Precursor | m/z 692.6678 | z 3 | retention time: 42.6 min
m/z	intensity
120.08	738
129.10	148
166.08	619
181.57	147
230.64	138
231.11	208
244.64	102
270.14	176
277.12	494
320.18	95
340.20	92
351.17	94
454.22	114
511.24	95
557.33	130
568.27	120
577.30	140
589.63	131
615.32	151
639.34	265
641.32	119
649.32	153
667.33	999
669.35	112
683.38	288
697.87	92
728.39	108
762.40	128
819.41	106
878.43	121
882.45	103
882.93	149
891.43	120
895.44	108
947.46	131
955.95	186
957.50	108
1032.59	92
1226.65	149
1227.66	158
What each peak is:
y1	166.08
b4	454.22
b5	511.24
b6	568.27
b7	667.33
b10	878.43
b13^2	641.32
b14^2	697.87
b15^2	762.40
b16^2	819.41
b18^2	891.43
b19^2	955.95
y2-H2O	277.12
b7-H2O	649.32
b18-H2O^2	882.45
b18-NH3^2	882.93
b19-NH3^2	947.46
a7	639.34
internal PGGK	340.20
internal PGGKQF	615.32
F immonium	120.08
Possible sequences:
- KGMHGGVPGGKQFIENGSEF (almost certain, 99%)
Mods: none; Elemental formula: C91H138N26O28S; Calculated monoisotopic mass: 2074.9895 Da; Precursor mass error: -3.8 ppm; Matched intensity: 66%; Cleavages seen: 11 of 19; From protein: Extracellular glycoprotein lacritin (LACRT, Q9GZZ8); Position in protein: 104-123; Observed mass: 2074.982 Da; Stretches of unproven order: K1-H4, P8-G10, K11-F13, G17-S18

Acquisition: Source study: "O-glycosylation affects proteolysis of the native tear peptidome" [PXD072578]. The sample originates from Homo sapiens. Experimental condition: material: tear fluid; extract: endogenous peptides (10 kDa filtrate). No protease digestion was performed before the peptides were measured. The mass spectrometer used was Orbitrap Eclipse, with HCD as the fragmentation method.